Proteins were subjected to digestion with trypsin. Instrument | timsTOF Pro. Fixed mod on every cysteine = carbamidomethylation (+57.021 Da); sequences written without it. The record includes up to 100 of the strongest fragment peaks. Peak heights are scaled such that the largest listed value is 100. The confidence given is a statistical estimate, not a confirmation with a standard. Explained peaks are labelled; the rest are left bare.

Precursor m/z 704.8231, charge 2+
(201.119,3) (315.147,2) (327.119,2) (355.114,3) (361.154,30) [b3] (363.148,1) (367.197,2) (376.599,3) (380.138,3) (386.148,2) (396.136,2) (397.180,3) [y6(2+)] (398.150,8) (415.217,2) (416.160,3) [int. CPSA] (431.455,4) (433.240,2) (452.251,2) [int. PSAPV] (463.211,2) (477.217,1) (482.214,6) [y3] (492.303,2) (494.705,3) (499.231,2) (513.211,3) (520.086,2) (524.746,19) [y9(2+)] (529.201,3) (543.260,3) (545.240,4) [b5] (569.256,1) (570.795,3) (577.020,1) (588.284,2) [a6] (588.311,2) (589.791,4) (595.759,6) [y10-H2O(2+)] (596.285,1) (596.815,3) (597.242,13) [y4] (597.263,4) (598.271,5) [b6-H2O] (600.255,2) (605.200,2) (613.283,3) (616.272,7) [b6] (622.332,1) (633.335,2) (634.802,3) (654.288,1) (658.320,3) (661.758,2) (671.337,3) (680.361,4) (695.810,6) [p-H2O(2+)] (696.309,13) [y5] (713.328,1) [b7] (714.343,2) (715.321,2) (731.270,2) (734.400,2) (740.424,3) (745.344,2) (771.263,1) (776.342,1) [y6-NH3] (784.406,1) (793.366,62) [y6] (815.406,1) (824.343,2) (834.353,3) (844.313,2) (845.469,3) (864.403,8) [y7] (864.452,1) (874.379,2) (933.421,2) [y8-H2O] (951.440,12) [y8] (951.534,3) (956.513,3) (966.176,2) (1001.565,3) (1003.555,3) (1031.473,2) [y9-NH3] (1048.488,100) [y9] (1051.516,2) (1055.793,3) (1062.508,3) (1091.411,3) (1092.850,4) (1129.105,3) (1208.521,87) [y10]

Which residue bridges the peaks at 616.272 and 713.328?
Taking the difference yields 97.056, in agreement with proline (P), residue mass 97.053.

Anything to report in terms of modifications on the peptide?
No, none.

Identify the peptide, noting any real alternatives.
SLCPSAPVDFCR (confidence 99%)